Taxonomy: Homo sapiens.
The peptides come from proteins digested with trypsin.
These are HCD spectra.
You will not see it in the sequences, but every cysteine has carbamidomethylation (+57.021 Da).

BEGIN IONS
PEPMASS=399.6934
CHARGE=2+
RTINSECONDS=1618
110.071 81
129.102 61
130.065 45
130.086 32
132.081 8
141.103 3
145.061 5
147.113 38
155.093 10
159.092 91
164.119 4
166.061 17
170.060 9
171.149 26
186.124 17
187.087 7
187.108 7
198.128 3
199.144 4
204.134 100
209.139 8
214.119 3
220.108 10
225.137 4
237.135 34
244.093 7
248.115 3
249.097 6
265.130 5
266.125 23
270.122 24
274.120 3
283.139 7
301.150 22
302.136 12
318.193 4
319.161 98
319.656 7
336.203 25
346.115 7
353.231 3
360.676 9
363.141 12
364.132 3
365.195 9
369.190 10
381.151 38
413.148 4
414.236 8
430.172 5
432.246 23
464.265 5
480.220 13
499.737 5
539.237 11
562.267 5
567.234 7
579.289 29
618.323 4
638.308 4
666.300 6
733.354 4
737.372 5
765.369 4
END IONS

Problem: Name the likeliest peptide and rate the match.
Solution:
1) KGFM[Oxidation]DGK 95%

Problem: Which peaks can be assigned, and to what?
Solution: y1-H2O at 129.102, y1-NH3 at 130.086, y1 at 147.113, b2 at 186.124, y2-NH3 at 187.108, y2 at 204.134, y3-H2O at 301.150, y3-NH3 at 302.136, y3 at 319.161

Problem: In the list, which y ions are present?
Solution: y1, y2 and y3.

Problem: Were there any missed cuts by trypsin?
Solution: Yes, 1; the enzyme did not cut after K1.